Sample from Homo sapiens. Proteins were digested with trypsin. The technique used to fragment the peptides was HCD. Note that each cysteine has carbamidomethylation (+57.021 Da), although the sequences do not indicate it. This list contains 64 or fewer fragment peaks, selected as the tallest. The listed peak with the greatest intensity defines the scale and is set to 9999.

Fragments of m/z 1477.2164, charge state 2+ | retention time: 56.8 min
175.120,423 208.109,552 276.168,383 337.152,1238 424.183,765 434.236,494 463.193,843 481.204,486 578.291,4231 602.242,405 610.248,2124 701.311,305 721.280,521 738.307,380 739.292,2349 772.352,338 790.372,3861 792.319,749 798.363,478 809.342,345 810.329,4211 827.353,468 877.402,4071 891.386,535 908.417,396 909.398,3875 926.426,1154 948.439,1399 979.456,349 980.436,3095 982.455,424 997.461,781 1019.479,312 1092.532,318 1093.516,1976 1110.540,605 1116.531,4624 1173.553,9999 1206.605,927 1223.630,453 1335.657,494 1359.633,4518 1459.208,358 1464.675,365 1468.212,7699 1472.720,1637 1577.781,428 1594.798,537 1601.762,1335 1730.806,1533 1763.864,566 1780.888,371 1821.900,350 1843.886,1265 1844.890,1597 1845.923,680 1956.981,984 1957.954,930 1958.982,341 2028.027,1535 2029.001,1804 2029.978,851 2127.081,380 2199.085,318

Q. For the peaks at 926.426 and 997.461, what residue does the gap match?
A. A difference of 71.035 is observed; it matches alanine (A), residue mass 71.037.

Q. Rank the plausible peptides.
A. QPQSGEEAVALLEELWGPAASPDGSSATR (near certain)

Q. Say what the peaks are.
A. y1 175.12, b2-H2O 208.11, y2 276.17, b3-NH3 337.15, b4-NH3 424.18, y4 434.24, b5-NH3 481.20, y6 578.29, b6-NH3 610.25, b7-H2O 738.31, b7-NH3 739.29, y8 790.37, b8-H2O 809.34, b8-NH3 810.33, b8 827.35, y9 877.40, b9-H2O 908.42, b9-NH3 909.40, b9 926.43, y10 948.44, b10-H2O 979.46, b10-NH3 980.44, b10 997.46, y11 1019.48, b11-H2O 1092.53, b11-NH3 1093.52, b11 1110.54, y12 1116.53, y13 1173.55, b12-NH3 1206.61, b12 1223.63, b13-NH3 1335.66, y14 1359.63, precursor-H2O 2+ 1468.21, y15 1472.72, b15-NH3 1577.78, b15 1594.80, y16 1601.76, y17 1730.81, b16-NH3 1763.86, b16 1780.89, y18 1843.89, y18 isotope 1844.89, y19 1956.98, y20 2028.03, y21 2127.08

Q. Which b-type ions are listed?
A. b8, b9, b10, b11, b12, b15 and b16.

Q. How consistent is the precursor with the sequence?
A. Using the theoretical m/z of 1477.2123, one obtains an error of +2.8 ppm.